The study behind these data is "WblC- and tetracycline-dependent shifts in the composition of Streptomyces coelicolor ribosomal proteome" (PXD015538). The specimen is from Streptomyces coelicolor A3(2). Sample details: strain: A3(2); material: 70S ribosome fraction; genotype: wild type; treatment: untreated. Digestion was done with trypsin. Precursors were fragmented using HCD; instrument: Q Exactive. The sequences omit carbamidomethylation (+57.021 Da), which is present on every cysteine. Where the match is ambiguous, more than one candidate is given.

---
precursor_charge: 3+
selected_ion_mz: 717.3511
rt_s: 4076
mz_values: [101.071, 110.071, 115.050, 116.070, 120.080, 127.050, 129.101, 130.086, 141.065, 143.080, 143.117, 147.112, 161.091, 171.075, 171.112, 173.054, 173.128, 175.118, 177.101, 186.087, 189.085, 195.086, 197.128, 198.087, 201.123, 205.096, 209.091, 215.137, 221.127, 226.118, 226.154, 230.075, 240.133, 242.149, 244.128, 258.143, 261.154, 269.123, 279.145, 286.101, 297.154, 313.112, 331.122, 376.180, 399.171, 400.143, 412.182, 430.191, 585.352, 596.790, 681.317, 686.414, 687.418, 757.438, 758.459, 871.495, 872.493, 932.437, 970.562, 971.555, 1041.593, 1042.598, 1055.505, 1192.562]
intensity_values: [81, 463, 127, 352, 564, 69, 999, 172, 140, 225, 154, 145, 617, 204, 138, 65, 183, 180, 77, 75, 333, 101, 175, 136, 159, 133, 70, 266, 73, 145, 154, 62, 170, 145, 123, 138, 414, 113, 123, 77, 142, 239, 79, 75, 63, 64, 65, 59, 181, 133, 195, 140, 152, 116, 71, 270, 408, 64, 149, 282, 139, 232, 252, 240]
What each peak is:
110.07,imm. H
120.08,imm. F
129.10,y1-H2O
130.09,y1-NH3
147.11,y1
161.09,a2
171.08,b2-H2O
189.09,b2
230.08,int. DGG
240.13,int. GTV-H2O
242.15,int. VAA
244.13,y2-NH3
258.14,int. GTV
261.15,y2
286.10,b3-H2O
331.12,int. DGGT
376.18,y3
399.17,int. HGGF
400.14,b5-H2O
430.19,y4-NH3
596.79,y11++
681.32,y6
1055.51,y10
1192.56,y11
Proposed peptide: TSDGGTVVAAVHGGFISFADNK (probable, 90%)
Formula: C94H144N26O32
Intensity explained: 48%
Bond coverage: 7 of 21
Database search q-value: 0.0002
From protein: ATP synthase epsilon chain (atpC, P0A2Z6)
Location: 55-76
Taxon: Streptomyces coelicolor
Order not fixed by the main ion series: T1-S2, D3-V11, G13-I16, S17-A19
Another precursor seems to contribute: FGGQAVNAGEILVR, charge 2, m/z 715.89; its peaks: y1 175.12, b2 205.10, y6 686.41, y8 871.50, y9 970.56, y10 1041.59